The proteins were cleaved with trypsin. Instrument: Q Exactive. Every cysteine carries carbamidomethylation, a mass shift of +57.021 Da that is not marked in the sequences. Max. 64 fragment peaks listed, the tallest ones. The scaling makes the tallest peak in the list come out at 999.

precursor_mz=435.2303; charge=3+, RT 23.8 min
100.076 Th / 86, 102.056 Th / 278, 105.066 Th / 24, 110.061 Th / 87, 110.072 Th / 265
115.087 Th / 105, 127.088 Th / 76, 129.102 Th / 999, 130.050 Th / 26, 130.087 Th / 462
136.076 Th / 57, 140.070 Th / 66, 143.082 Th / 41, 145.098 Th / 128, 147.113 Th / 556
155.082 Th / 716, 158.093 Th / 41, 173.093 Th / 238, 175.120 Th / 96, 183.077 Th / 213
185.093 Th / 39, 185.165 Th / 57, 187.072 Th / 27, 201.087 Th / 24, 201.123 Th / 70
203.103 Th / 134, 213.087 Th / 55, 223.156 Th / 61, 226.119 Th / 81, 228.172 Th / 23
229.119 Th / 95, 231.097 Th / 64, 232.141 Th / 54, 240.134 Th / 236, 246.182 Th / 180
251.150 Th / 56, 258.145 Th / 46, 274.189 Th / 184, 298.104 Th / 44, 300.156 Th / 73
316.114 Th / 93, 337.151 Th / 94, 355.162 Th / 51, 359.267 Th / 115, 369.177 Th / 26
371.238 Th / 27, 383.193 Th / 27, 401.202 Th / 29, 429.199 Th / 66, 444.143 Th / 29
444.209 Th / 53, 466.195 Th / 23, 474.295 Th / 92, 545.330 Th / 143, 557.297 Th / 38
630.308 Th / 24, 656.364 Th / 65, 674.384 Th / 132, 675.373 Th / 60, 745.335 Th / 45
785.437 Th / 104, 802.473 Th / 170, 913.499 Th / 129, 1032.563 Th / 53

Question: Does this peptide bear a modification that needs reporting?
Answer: No.

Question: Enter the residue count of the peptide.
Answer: A total of 12 residues.

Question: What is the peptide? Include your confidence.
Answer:
1. EAATEKEADLVK 99%

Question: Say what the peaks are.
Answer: y1 +K at 147.113, y2 +V at 246.182, y3 +L at 359.267, y4 +D at 474.295, y5 +A at 545.330, y6 +E at 674.384, y7 +K at 802.473, y9 +TE at 1032.563, b2 +EA at 201.087, b6 at 630.308, y1-H2O at 129.102, y1-NH3 at 130.087, y2-H2O at 228.172, y6-H2O at 656.364, y7-NH3 at 785.437, y8-H2O at 913.499, b2-H2O at 183.077, b4-H2O at 355.162, a1 at 102.056, a2 at 173.093, internal EAD-H2O at 298.104, internal ADL at 300.156, internal EAD at 316.114, internal EADL at 429.199, internal KEAD at 444.209

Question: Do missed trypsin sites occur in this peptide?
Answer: 1 left uncut: after K6.

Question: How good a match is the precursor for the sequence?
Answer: Referenced to the computed m/z of 435.2295, the error is +1.8 ppm.

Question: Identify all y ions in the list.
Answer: y1, y2, y3, y4, y5, y6, y7 and y9.

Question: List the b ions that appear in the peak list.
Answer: b2 and b6.